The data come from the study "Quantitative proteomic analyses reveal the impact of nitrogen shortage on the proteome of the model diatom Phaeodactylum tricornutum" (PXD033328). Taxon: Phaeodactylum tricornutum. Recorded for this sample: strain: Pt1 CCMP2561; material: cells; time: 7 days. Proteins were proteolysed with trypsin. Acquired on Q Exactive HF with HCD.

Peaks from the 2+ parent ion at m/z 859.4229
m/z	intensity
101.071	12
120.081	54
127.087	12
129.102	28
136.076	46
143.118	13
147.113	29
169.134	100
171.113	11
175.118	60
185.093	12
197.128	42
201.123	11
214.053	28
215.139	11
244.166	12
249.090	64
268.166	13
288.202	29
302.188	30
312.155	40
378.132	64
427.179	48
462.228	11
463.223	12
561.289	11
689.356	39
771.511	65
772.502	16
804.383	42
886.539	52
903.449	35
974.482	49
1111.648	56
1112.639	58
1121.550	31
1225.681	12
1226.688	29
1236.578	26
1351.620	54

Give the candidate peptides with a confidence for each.
GLPVDDFAVDQVSAER
Match confidence: 0.99

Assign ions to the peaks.
175.118 [y1 +R], 462.228 [y4 +SAE], 561.289 [y5 +V], 689.356 [y6 +Q], 804.383 [y7 +D], 903.449 [y8 +V], 974.482 [y9 +A], 1121.550 [y10 +F], 1236.578 [y11 +D], 1351.620 [y12 +D], 171.113 [b2 +GL], 268.166 [b3 +P], 143.118 [a2], 312.155 [int(PVD)], 427.179 [int(PVDD)], 101.071 [imm(Q)], 120.081 [imm(F)]

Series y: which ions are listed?
y1, y4, y5, y6, y7, y8, y9, y10, y11 and y12.